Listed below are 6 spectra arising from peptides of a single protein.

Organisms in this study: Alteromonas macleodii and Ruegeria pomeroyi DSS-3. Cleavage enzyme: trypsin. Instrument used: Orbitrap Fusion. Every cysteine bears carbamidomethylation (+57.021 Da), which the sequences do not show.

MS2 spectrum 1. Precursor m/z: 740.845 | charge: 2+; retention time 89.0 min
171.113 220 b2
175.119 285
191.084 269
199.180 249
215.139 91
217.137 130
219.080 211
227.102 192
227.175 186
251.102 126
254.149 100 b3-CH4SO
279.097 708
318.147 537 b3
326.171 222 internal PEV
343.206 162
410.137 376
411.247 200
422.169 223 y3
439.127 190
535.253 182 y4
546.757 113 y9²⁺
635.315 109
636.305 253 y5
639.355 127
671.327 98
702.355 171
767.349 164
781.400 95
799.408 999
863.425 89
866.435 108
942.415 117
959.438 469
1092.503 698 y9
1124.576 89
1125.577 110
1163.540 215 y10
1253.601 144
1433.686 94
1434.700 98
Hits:
#1 GLM[Oxidation]APEVMTLCDK [0.99]
Likely interfering peptide: YDMICPPNSAWK (2+, m/z 741.33): b2 279.097, b3 410.137, y6 702.355, y7 799.408, y8 959.438

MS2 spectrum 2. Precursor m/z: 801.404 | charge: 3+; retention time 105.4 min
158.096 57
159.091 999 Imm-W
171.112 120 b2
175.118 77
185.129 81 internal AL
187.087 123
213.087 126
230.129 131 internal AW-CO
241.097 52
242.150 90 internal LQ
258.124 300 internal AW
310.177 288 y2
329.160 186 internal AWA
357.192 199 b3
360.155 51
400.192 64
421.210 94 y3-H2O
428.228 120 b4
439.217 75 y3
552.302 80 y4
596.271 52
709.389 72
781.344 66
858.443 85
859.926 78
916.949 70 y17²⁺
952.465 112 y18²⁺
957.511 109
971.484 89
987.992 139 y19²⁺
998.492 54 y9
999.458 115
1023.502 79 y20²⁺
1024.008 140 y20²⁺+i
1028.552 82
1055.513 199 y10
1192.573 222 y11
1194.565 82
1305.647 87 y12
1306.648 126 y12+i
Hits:
#1 VAWAAADNGLQIHGGNGFALEYK [0.99]

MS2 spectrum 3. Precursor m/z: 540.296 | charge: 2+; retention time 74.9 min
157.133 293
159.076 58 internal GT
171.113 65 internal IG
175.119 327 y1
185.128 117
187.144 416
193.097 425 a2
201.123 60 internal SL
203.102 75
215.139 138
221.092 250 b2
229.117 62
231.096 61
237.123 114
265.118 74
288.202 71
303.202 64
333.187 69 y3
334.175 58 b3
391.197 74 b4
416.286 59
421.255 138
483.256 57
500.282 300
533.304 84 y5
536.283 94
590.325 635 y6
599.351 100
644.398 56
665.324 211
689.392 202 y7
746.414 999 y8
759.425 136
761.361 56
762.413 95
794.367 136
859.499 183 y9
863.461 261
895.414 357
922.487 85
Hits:
#1 GYIGVGSLGTR [0.99]
Likely interfering peptide: TLTYVPIDR (2+, m/z 539.30): b2 215.139, y4 500.282, y5 599.351, y6 762.413, y7 863.461

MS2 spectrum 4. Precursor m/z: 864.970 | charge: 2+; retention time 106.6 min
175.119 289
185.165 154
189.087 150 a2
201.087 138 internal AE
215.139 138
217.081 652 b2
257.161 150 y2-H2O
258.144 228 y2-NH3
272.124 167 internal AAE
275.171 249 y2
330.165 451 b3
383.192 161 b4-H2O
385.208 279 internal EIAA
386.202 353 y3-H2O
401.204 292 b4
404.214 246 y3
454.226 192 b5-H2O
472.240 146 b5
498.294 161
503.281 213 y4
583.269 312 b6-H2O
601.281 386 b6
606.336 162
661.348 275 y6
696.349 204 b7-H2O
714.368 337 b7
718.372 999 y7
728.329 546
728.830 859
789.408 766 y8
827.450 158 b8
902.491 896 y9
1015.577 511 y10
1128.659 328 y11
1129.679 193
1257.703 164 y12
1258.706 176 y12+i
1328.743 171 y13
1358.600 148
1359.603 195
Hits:
#1 SEIAAELIIAGGTVEQK [0.99]

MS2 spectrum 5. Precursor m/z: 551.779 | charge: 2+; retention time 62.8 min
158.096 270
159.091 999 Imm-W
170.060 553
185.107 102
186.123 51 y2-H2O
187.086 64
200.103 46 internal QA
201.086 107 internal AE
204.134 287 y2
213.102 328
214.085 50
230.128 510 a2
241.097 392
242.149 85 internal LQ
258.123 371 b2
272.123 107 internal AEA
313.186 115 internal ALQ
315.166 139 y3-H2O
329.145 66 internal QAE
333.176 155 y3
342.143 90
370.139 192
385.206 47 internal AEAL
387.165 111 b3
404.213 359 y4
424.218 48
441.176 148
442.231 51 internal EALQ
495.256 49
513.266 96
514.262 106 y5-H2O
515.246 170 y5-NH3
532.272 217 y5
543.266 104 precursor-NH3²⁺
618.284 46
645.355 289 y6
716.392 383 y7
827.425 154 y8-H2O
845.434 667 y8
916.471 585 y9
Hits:
#1 WAEALQAEGK [0.99]

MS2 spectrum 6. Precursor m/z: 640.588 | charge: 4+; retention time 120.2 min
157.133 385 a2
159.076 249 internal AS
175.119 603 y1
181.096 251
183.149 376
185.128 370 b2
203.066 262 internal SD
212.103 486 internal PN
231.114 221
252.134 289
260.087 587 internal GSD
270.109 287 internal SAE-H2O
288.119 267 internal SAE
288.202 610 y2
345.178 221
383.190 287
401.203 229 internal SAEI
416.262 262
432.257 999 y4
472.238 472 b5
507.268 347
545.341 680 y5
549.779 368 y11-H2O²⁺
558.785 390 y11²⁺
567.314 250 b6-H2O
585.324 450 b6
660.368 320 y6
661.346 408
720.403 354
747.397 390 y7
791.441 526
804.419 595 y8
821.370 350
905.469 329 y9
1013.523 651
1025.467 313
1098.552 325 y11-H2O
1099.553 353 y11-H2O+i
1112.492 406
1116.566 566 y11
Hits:
#1 IASAEILPTAVFTEPNTGSDLGSLR [0.98]

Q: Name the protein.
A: Isobutyryl-CoA dehydrogenase (SPO0693, Q5LVK7, Ruegeria pomeroyi).

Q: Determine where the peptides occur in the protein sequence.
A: WAEALQAEGK (84-93), GLMAPEVMTLCDK (139-151), GYIGVGSLGTR (254-264), SEIAAELIIAGGTVEQK (265-281), IASAEILPTAVFTEPNTGSDLGSLR (288-312), VAWAAADNGLQIHGGNGFALEYK (511-533).

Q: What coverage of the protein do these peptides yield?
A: Residue count: 99 covered of 564 total (18%).